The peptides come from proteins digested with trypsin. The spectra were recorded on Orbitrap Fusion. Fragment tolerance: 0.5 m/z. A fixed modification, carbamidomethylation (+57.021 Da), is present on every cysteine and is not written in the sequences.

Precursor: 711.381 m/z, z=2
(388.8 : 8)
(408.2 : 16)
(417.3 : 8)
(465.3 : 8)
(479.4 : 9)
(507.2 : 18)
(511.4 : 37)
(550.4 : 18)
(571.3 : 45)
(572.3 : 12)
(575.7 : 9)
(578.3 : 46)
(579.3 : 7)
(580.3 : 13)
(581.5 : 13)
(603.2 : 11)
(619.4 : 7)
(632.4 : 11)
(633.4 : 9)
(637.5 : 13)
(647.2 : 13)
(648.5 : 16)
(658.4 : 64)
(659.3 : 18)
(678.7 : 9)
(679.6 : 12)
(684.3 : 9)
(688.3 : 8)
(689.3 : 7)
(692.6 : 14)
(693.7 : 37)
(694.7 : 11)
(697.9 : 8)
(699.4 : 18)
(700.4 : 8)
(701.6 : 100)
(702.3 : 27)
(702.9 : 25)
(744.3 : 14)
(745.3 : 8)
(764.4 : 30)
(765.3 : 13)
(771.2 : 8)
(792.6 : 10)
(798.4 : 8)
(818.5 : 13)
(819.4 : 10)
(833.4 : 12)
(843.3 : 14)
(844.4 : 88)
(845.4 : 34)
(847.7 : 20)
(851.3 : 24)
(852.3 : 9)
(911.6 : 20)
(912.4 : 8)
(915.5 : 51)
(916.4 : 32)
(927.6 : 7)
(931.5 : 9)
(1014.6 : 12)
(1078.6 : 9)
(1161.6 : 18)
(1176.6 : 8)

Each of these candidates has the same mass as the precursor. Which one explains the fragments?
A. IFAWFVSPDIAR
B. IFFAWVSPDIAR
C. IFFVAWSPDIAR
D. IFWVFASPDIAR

Option C: IFFVAWSPDIAR.

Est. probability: 99%
Peaks accounted for:
408.2: b3+
507.2: b4+
571.3: y5+
572.3: y5+ isotope
578.3: b5+
579.3: b5+ isotope
581.5: y10++
658.4: y6+
659.3: y6+ isotope
702.3: prec-H2O++
764.4: b6+
765.3: b6+ isotope
833.4: b7-H2O+
844.4: y7+
845.4: y7+ isotope
851.3: b7+
852.3: b7+ isotope
915.5: y8+
916.4: y8+ isotope
1014.6: y9+
1161.6: y10+
1176.6: b10+